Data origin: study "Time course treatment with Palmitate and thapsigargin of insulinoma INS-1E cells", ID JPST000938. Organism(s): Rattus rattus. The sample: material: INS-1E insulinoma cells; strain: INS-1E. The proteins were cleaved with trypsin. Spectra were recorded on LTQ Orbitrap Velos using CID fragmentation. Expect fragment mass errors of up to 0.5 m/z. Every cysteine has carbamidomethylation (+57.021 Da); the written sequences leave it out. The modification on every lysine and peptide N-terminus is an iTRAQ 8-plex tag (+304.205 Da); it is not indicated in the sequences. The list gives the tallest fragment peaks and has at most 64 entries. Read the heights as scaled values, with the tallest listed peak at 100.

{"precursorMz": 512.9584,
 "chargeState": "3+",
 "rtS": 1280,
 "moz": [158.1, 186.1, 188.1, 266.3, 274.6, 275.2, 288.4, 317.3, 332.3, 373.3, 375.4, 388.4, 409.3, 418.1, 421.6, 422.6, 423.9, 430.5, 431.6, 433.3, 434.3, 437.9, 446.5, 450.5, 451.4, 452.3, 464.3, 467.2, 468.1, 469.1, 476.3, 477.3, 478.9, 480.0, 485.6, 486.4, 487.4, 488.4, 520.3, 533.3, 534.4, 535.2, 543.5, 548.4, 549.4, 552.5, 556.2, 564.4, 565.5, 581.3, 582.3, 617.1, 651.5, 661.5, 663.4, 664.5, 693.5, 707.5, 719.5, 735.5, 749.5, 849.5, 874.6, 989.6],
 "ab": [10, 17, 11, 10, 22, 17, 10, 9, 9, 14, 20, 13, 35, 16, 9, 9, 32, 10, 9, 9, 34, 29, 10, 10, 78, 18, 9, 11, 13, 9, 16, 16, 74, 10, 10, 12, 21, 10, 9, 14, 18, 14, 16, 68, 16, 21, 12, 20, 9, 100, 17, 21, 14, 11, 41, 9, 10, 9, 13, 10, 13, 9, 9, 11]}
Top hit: EM(+15.99)PPVDPK
Match probability: 90%
PTMs: oxidation on M2
Molecular formula: C54[13C]14H113N15[15N]2O20S
Theoretical neutral mass: 1535.8479 Da
Explained intensity: 48%
Bonds covered: 7 of 7
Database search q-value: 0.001
Residues the ladder does not order: none
Explained peaks:
332.3 y_3^2+
388.4 b_4^2+
430.5 y_5^2+
433.3 y_1-H2O
434.3 b_1
437.9 b_5^2+
451.4 y_1
452.3 y_1 isotope
478.9 y_6^2+
486.4 b_6-H2O^2+
548.4 y_2
549.4 y_2 isotope
552.5 y_7^2+
581.3 b_2
582.3 b_2 isotope
663.4 y_3
664.5 y_3 isotope
989.6 b_6